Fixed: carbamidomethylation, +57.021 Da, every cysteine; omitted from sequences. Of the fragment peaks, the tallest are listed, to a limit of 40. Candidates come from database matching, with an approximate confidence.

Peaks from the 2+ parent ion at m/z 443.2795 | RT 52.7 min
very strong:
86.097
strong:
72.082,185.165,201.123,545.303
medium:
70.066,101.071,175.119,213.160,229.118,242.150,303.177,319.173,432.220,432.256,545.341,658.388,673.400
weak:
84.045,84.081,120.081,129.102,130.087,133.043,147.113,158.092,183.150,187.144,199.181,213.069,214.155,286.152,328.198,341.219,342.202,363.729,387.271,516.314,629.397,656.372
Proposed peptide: VLQIISGR
How sure: 99%
Modifications: none
Chemical formula: C39H72N12O11
Calculated monoisotopic mass: 884.5444 Da
Matched intensity: 67%
Bonds covered: 5 of 7
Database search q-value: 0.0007
Order not fixed by the main ion series: V1-L2, S6-G7
Explained peaks: 86.097 imm. L/I | 201.123 internal IS | 185.165 a2+ | 72.082 imm. V | 545.341 y5+ | 432.256 y4+ | 101.071 imm. Q | 319.173 y3+ | 175.119 y1+ | 673.400 y6+ | 213.160 b2+ | 242.150 internal LQ | 328.198 y6-H2O++ | 84.045 imm. Q-NH3 | 341.219 b3+ | 158.092 y1-NH3+ | 214.155 internal LQ-CO | 656.372 y6-NH3+

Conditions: Material from Dicentrarchus labrax was analysed. Protease: trypsin. MS instrument: Q Exactive.